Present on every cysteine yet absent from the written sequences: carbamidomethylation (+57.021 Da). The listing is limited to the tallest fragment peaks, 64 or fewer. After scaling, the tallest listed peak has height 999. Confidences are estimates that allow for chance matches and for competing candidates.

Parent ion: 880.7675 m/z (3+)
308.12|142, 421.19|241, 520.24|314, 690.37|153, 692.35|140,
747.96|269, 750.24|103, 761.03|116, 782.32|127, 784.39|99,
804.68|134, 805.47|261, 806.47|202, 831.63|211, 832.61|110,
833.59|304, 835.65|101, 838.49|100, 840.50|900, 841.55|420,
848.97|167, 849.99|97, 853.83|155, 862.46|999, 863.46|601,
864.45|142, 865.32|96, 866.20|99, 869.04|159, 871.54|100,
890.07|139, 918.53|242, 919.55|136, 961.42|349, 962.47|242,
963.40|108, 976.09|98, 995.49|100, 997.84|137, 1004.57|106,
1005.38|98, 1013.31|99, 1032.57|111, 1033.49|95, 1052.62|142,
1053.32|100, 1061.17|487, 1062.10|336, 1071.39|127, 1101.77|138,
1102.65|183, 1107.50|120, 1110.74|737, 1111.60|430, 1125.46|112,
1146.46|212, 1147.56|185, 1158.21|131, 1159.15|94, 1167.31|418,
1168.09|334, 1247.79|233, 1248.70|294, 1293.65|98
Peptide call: no peptide assigned
Measured neutral mass: 2639.281 Da

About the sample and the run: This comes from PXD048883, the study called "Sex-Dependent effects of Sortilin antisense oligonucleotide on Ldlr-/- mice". The sample was prepared from Mus musculus. Experimental condition: material: aortic arch; genotype: Ldlr knockout; medium: high-fat diet; time: 15 weeks of treatment; treatment: control antisense oligonucleotide (ASO-CT). Proteins were proteolysed with trypsin. Acquisition details: instrument Orbitrap Fusion Lumos, fragmentation CID. Fragment masses are of low resolution, good to about 0.5 m/z.